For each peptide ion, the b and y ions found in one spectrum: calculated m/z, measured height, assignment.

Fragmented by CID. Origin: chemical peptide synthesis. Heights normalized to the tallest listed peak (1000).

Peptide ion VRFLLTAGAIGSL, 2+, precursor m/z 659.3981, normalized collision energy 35
{"mz": 219.134, "i": 60} = y2
{"mz": 256.177, "i": 40} = b2
{"mz": 276.155, "i": 160} = y3
{"mz": 389.239, "i": 200} = y4
{"mz": 403.245, "i": 20} = b3
{"mz": 429.763, "i": 20} = b8++
{"mz": 460.277, "i": 50} = y5
{"mz": 465.282, "i": 170} = b9++
{"mz": 516.329, "i": 160} = b4
{"mz": 517.298, "i": 190} = y6
{"mz": 521.824, "i": 190} = b10++
{"mz": 550.335, "i": 170} = b11++
{"mz": 588.335, "i": 230} = y7
{"mz": 593.851, "i": 1000} = b12++
{"mz": 609.864, "i": 60} = y12++
{"mz": 629.413, "i": 510} = b5
{"mz": 689.383, "i": 310} = y8
{"mz": 730.461, "i": 250} = b6
{"mz": 801.498, "i": 320} = b7
{"mz": 802.467, "i": 270} = y9
{"mz": 858.520, "i": 110} = b8
{"mz": 915.551, "i": 30} = y10
{"mz": 929.557, "i": 770} = b9
{"mz": 1042.641, "i": 800} = b10
{"mz": 1062.619, "i": 70} = y11
{"mz": 1099.662, "i": 210} = b11
{"mz": 1186.694, "i": 50} = b12

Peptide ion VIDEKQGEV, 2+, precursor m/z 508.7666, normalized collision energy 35
{"mz": 213.160, "i": 40} = b2
{"mz": 247.129, "i": 60} = y2
{"mz": 280.656, "i": 20} = y5++
{"mz": 328.187, "i": 20} = b3
{"mz": 357.195, "i": 20} = b6++
{"mz": 385.706, "i": 30} = b7++
{"mz": 402.690, "i": 20} = y7++
{"mz": 432.209, "i": 160} = y4
{"mz": 450.227, "i": 1000} = b8++
{"mz": 457.229, "i": 40} = b4
{"mz": 459.232, "i": 100} = y8++
{"mz": 585.324, "i": 20} = b5
{"mz": 689.346, "i": 40} = y6
{"mz": 713.383, "i": 10} = b6
{"mz": 770.404, "i": 20} = b7
{"mz": 804.373, "i": 180} = y7
{"mz": 899.447, "i": 280} = b8
{"mz": 917.457, "i": 20} = y8

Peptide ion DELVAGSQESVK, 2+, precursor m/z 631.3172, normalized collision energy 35
{"mz": 245.077, "i": 160} = b2
{"mz": 246.181, "i": 20} = y2
{"mz": 333.213, "i": 50} = y3
{"mz": 358.161, "i": 430} = b3
{"mz": 457.229, "i": 440} = b4
{"mz": 462.256, "i": 50} = y4
{"mz": 509.282, "i": 120} = y10++
{"mz": 528.266, "i": 340} = b5
{"mz": 585.288, "i": 60} = b6
{"mz": 590.314, "i": 60} = y5
{"mz": 672.320, "i": 40} = b7
{"mz": 677.346, "i": 110} = y6
{"mz": 734.368, "i": 680} = y7
{"mz": 800.378, "i": 30} = b8
{"mz": 805.405, "i": 1000} = y8
{"mz": 904.473, "i": 270} = y9
{"mz": 929.421, "i": 50} = b9
{"mz": 1016.453, "i": 30} = b10
{"mz": 1017.557, "i": 70} = y10
{"mz": 1115.521, "i": 80} = b11

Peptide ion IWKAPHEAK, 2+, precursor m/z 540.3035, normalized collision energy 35
{"mz": 218.150, "i": 70} = y2
{"mz": 298.681, "i": 30} = b5++
{"mz": 300.171, "i": 380} = b2
{"mz": 347.193, "i": 20} = y3
{"mz": 390.722, "i": 170} = y7++
{"mz": 428.266, "i": 80} = b3
{"mz": 431.732, "i": 20} = b7++
{"mz": 467.251, "i": 50} = b8++
{"mz": 484.251, "i": 480} = y4
{"mz": 499.303, "i": 240} = b4
{"mz": 581.304, "i": 470} = y5
{"mz": 652.341, "i": 720} = y6
{"mz": 733.414, "i": 40} = b6
{"mz": 780.436, "i": 1000} = y7
{"mz": 862.457, "i": 150} = b7
{"mz": 933.494, "i": 60} = b8
{"mz": 966.516, "i": 30} = y8

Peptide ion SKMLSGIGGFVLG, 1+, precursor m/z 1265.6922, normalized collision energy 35
{"mz": 547.291, "i": 20} = b5
{"mz": 604.312, "i": 10} = b6
{"mz": 717.396, "i": 160} = b7
{"mz": 719.409, "i": 30} = y8
{"mz": 774.418, "i": 50} = b8
{"mz": 806.441, "i": 40} = y9
{"mz": 831.439, "i": 50} = b9
{"mz": 919.525, "i": 30} = y10
{"mz": 978.508, "i": 260} = b10
{"mz": 1077.576, "i": 640} = b11
{"mz": 1190.660, "i": 1000} = b12

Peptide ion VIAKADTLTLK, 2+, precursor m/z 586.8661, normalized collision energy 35
{"mz": 213.160, "i": 130} = b2
{"mz": 242.168, "i": 30} = b5++
{"mz": 260.197, "i": 50} = y2
{"mz": 284.197, "i": 60} = b3
{"mz": 361.245, "i": 50} = y3
{"mz": 406.747, "i": 10} = b8++
{"mz": 412.292, "i": 40} = b4
{"mz": 445.271, "i": 130} = y8++
{"mz": 457.271, "i": 30} = b9++
{"mz": 474.329, "i": 70} = y4
{"mz": 480.790, "i": 1000} = y9++
{"mz": 483.329, "i": 70} = b5
{"mz": 513.813, "i": 10} = b10++
{"mz": 537.332, "i": 250} = y10++
{"mz": 575.376, "i": 320} = y5
{"mz": 598.356, "i": 160} = b6
{"mz": 690.403, "i": 160} = y6
{"mz": 699.404, "i": 20} = b7
{"mz": 761.440, "i": 700} = y7
{"mz": 812.488, "i": 80} = b8
{"mz": 889.535, "i": 190} = y8
{"mz": 913.535, "i": 70} = b9
{"mz": 960.572, "i": 590} = y9
{"mz": 1026.619, "i": 190} = b10

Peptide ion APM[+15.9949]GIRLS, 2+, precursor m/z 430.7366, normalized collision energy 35
{"mz": 169.097, "i": 50} = b2
{"mz": 219.134, "i": 20} = y2
{"mz": 244.663, "i": 10} = y4++
{"mz": 316.133, "i": 20} = b3
{"mz": 321.673, "i": 30} = b6++
{"mz": 346.692, "i": 300} = y6++
{"mz": 373.154, "i": 20} = b4
{"mz": 375.235, "i": 90} = y3
{"mz": 378.215, "i": 140} = b7++
{"mz": 395.218, "i": 1000} = y7++
{"mz": 486.238, "i": 30} = b5
{"mz": 488.319, "i": 40} = y4
{"mz": 545.341, "i": 270} = y5
{"mz": 642.339, "i": 30} = b6
{"mz": 692.376, "i": 190} = y6

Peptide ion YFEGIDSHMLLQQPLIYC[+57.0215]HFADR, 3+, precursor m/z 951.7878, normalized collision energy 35
{"mz": 311.139, "i": 50} = b2
{"mz": 323.159, "i": 20} = y5++
{"mz": 361.183, "i": 40} = y3
{"mz": 440.182, "i": 40} = b3
{"mz": 484.706, "i": 60} = y7++
{"mz": 497.203, "i": 50} = b4
{"mz": 508.251, "i": 150} = y4
{"mz": 541.248, "i": 100} = y8++
{"mz": 597.268, "i": 10} = b10++
{"mz": 597.790, "i": 60} = y9++
{"mz": 610.287, "i": 50} = b5
{"mz": 645.310, "i": 180} = y5
{"mz": 646.316, "i": 370} = y10++
{"mz": 653.810, "i": 30} = b11++
{"mz": 710.346, "i": 60} = y11++
{"mz": 717.840, "i": 100} = b12++
{"mz": 725.314, "i": 100} = b6
{"mz": 774.375, "i": 80} = y12++
{"mz": 781.869, "i": 220} = b13++
{"mz": 805.341, "i": 510} = y6
{"mz": 812.346, "i": 20} = b7
{"mz": 830.395, "i": 80} = b14++
{"mz": 830.917, "i": 220} = y13++
{"mz": 886.937, "i": 220} = b15++
{"mz": 943.479, "i": 90} = b16++
{"mz": 968.404, "i": 760} = y7
{"mz": 1021.509, "i": 120} = y16++
{"mz": 1025.011, "i": 60} = b17++
{"mz": 1065.025, "i": 370} = y17++
{"mz": 1080.446, "i": 100} = b9
{"mz": 1081.488, "i": 410} = y8
{"mz": 1105.026, "i": 40} = b18++
{"mz": 1122.538, "i": 640} = y18++
{"mz": 1173.556, "i": 90} = b19++
{"mz": 1179.080, "i": 90} = y19++
{"mz": 1193.530, "i": 270} = b10
{"mz": 1194.572, "i": 240} = y9
{"mz": 1207.591, "i": 460} = y20++
{"mz": 1247.090, "i": 80} = b20++
{"mz": 1272.112, "i": 540} = y21++
{"mz": 1282.609, "i": 40} = b21++
{"mz": 1291.625, "i": 1000} = y10
{"mz": 1306.614, "i": 350} = b11
{"mz": 1340.122, "i": 360} = b22++
{"mz": 1345.646, "i": 30} = y22++
{"mz": 1419.684, "i": 130} = y11
{"mz": 1434.672, "i": 240} = b12
{"mz": 1547.742, "i": 40} = y12
{"mz": 1562.731, "i": 320} = b13
{"mz": 1772.868, "i": 20} = b15
{"mz": 1773.911, "i": 30} = y14
{"mz": 1885.952, "i": 30} = b16